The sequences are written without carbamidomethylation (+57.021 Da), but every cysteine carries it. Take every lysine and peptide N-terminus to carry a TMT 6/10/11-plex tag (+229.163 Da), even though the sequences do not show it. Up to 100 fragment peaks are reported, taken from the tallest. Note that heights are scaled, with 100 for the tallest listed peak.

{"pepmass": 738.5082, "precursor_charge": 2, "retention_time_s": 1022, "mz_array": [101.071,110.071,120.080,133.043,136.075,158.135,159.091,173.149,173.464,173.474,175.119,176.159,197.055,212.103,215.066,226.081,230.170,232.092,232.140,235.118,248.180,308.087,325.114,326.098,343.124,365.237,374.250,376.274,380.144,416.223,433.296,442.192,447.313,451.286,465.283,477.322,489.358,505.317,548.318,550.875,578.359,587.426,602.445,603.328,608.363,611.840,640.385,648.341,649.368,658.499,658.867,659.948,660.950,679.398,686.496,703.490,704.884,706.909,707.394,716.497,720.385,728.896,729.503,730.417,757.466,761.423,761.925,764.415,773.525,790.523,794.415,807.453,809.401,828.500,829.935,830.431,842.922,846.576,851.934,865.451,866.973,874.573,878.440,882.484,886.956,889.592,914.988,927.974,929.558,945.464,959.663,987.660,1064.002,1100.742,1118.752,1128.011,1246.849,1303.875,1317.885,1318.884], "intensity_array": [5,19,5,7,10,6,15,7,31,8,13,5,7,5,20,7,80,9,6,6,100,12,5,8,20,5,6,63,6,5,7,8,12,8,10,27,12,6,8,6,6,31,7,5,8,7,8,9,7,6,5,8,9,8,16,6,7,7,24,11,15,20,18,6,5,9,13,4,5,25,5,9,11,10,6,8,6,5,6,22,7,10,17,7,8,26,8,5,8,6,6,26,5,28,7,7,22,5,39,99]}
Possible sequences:
1) KVSTLIK [confident]
Modifications: only the fixed ones | Molecular formula: C60[13C]12H129N12[15N]3O16 | Error: -2.5 ppm | Bond coverage: 6 of 6 | Source protein: Uncharacterized protein (CTHT_0021640, G0S3L0) | Organism: Chaetomium thermophilum | Measured neutral mass: 1475.002 Da
Fragment ions:
230.170	cleaved tag
376.274	y1
489.358	y2
550.875	b6 2+
587.426	b1
602.445	y3
658.499	a2
686.496	b2
703.490	y4
729.503	precursor-H2O 2+
773.525	b3
790.523	y5
846.576	a4
874.573	b4
889.592	y6
959.663	a5
987.660	b5
1100.742	b6

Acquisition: Sampled organism(s): Thermochaetoides thermophila. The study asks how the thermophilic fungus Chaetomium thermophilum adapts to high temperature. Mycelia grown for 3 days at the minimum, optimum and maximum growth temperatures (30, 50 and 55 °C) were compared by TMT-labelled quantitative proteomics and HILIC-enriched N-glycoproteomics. Recorded for this sample: strain: CGMCC 3.17990; material: mycelium; medium: CCM medium; time: 3 days growth; temperature: 30, 50 and 55 °C mixed in one TMT set; fraction: 17. The sample was digested using trypsin. Instrument used: Q Exactive Plus. Fragmentation used: HCD.